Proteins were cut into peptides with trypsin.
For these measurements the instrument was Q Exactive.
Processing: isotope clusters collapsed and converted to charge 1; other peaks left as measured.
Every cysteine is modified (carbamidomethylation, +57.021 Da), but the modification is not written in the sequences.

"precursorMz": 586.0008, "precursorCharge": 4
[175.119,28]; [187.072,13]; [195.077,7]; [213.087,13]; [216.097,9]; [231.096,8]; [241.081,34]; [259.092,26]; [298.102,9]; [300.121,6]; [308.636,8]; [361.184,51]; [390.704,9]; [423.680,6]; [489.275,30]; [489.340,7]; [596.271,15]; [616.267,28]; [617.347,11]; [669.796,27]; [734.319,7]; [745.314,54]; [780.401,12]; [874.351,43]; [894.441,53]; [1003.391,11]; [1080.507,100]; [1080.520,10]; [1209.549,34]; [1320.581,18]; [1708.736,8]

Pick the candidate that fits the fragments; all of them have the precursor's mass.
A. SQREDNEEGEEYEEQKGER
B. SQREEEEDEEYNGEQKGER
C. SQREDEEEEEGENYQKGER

C. Totals of matched b and y ions: 7 for A, 9 for B and 16 for C.

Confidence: 99%
Annotated peaks:
175.12: y1
187.07: int(EG)
216.10: b2
231.10: int(EE-CO)
241.08: int(EE-H2O)
259.09: int(EE)
300.12: b5-NH3 2+
308.64: b5 2+
361.18: y3
390.70: y6 2+
489.28: y4
596.27: y10-H2O 2+
616.27: b5
669.80: y11 2+
734.32: y12 2+
745.31: b6
780.40: y6
874.35: b7
894.44: y7
1003.39: b8
1080.51: y9
1209.55: y10
1320.58: y11-H2O